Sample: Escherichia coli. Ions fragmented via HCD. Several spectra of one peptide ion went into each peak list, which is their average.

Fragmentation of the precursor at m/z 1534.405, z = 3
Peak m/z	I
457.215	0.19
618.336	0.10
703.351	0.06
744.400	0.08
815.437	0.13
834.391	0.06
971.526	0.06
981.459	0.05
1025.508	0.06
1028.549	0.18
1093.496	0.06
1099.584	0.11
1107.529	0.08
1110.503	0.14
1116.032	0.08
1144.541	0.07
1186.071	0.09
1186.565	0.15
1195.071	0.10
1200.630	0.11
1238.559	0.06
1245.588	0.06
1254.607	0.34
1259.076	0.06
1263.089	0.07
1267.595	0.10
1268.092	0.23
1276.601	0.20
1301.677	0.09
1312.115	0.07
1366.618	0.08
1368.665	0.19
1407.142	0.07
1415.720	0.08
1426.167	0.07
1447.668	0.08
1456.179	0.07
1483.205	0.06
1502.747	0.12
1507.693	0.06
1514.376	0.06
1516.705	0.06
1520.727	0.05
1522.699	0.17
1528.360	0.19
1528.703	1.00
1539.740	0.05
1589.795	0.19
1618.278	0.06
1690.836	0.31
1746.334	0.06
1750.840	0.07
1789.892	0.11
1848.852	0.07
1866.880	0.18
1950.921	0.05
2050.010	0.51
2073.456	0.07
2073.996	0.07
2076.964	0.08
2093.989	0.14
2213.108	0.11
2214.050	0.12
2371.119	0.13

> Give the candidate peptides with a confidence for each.
QRGDFVMFEGAQGTLLDIDHGTYPYVTSSNTTAGGVATGSGLGPR [0.98]

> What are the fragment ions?
* 457.215 = b4
* 703.351 = b6
* 744.400 = y8
* 815.437 = y9
* 834.391 = b7
* 971.526 = y11
* 981.459 = b8
* 1025.508 = y22^2
* 1028.549 = y12
* 1099.584 = y13
* 1107.529 = b20-NH3^2
* 1110.503 = b9
* 1116.032 = b20^2
* 1144.541 = b21^2
* 1186.071 = y25^2
* 1186.565 = b22-NH3^2
* 1195.071 = b22^2
* 1200.630 = y14
* 1238.559 = b11
* 1245.588 = y26-H2O^2
* 1254.607 = y26^2
* 1267.595 = b23-H2O^2
* 1268.092 = b23-NH3^2
* 1276.601 = b23^2
* 1301.677 = y15
* 1312.115 = y27^2
* 1366.618 = b12
* 1368.665 = y28^2
* 1415.720 = y16
* 1426.167 = y29^2
* 1447.668 = b26-NH3^2
* 1456.179 = b26^2
* 1502.747 = y17
* 1528.703 = precursor-NH3^3
* 1589.795 = y18
* 1618.278 = y33^2
* 1690.836 = y19
* 1746.334 = y36^2
* 1750.840 = b16
* 1789.892 = y20
* 1848.852 = b17-NH3
* 2050.010 = y22
* 2076.964 = b19-NH3
* 2093.989 = b19
* 2213.108 = y23
* 2214.050 = b44^2
* 2371.119 = y25

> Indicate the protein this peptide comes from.
Adenylosuccinate synthetase (purA, P0A7D4), residues 214 to 258.